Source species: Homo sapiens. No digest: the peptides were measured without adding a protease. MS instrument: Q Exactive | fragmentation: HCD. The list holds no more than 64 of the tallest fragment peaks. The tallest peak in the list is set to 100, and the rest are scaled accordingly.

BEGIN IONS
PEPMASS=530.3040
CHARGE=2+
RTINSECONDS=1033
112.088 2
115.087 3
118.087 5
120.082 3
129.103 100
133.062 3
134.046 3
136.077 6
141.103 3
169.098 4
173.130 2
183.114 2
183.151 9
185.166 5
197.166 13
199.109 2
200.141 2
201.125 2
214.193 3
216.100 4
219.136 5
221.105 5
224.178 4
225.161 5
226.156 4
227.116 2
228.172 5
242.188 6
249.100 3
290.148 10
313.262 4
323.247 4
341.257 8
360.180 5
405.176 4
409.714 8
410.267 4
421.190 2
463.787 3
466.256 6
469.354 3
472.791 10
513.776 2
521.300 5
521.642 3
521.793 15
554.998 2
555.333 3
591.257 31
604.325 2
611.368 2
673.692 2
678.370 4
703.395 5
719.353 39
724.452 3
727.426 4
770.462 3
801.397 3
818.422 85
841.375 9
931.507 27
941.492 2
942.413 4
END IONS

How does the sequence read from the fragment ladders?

Neutral precursor mass: 1058.593 Da, from m/z 530.3040 at charge 2+.

With water plus a proton (19.018) as the starting point, the y ladder from the C-terminus reads:
y1 134.046: +115.028 = D
y2 290.148: +156.102 = R
y3 405.176: +115.028 = D
y4 591.257: +186.081 = W
y5 719.353: +128.096 = K
y6 818.422: +99.069 = V
y7 931.507: +113.085 = L/I
Mass difference, last y ion to MH+: 128.09 = K

b series, N-terminal end first, starting from the mass of a proton (1.007):
b2 242.188: +241.181 = perhaps K + L/I (order unknown)
b3 341.257: +99.069 = V
b4 469.354: +128.097 = K
b6 770.462: +301.108 = perhaps D + W (order unknown)
The whole peptide (MH+ - H2O) lies 271.13 above the last b ion, matching perhaps D + R (order unknown)

This spectrum was matched to KIVKWDRD, which has a computed mass of 1058.587 Da. The ladders do not distinguish L from I.

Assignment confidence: very strong, 99%
Annotation:
134.046: y1
290.148: y2
405.176: y3
591.257: y4
719.353: y5
360.180: y5^2
818.422: y6
409.714: y6^2
931.507: y7
466.256: y7^2
242.188: b2
341.257: b3
469.354: b4
770.462: b6
463.787: b7^2
801.397: y6-NH3
224.178: b2-H2O
225.161: b2-NH3
323.247: b3-H2O
214.193: a2
313.262: a3
521.300: precursor-H2O^2
521.793: precursor-NH3^2
228.172: internal VK
112.088: Imm-R-NH3